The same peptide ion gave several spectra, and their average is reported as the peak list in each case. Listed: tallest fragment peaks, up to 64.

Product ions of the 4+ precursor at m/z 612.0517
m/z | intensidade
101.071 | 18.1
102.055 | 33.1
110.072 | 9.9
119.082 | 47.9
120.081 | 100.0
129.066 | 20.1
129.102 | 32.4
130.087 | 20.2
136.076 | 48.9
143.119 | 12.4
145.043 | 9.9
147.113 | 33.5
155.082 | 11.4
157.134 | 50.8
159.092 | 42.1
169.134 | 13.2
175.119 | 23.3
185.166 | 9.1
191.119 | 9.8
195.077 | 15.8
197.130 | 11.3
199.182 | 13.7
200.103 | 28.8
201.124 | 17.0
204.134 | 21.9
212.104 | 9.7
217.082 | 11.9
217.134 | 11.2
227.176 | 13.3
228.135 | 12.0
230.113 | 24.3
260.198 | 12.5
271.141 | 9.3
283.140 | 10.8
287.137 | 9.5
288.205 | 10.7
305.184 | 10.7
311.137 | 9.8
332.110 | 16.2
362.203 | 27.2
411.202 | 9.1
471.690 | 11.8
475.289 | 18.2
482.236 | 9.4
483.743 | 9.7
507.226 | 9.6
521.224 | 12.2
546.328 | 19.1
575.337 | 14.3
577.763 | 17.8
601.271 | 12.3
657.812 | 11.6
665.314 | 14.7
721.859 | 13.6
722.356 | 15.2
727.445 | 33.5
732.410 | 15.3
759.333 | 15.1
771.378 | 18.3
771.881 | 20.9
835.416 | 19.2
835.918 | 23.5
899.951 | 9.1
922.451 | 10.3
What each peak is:
y1 +K	147.113
y2 +G	204.134
y3 +T	305.184
y4 +G	362.203
y5 +I	475.289
y6 +A	546.328
y7 +W	732.410
y17^2	899.951
b2 +TQ	230.113
b3 +G	287.137
y1-H2O	129.102
y1-NH3	130.087
b2-H2O	212.104
b5-H2O	411.202
b6-H2O	482.236
int(GAA)	200.103
int(GAV)	228.135
int(GAAA)	271.141
Q immonium	101.071
E immonium	102.055
F immonium	120.081
Y immonium	136.076
W immonium	159.092
Best hit: TQGAAAFEGAVIAYEPVWAIGTGK and a potassium ion in place of a proton (+37.956 Da), position not fixed by the fragments, highly likely
Taxon: Escherichia coli

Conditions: The material is from Escherichia coli. Fragmented by HCD.